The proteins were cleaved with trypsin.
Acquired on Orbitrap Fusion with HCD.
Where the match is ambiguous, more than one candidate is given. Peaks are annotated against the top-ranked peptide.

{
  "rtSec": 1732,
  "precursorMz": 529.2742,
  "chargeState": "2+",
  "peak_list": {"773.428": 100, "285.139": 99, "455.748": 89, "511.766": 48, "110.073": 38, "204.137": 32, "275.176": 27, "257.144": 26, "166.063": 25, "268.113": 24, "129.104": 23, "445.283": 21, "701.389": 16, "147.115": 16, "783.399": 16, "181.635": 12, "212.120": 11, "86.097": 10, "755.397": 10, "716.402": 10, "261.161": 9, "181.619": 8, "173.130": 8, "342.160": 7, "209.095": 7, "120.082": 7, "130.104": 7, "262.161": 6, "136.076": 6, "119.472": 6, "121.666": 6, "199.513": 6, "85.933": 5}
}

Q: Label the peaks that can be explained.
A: 147.115 = y1+; 204.137 = y2+; 275.176 = y3+; 445.283 = y5+; 716.402 = y8+; 773.428 = y9+; 455.748 = y10++; 285.139 = b2+; 342.160 = b3+; 129.104 = y1-H2O+; 257.144 = a2+; 86.097 = immonium L/I; 110.073 = immonium H; 120.082 = immonium F

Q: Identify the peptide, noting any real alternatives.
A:
* FHGGVDGLAGK (0.99)

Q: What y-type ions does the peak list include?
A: y1, y2, y3, y5, y8, y9 and y10.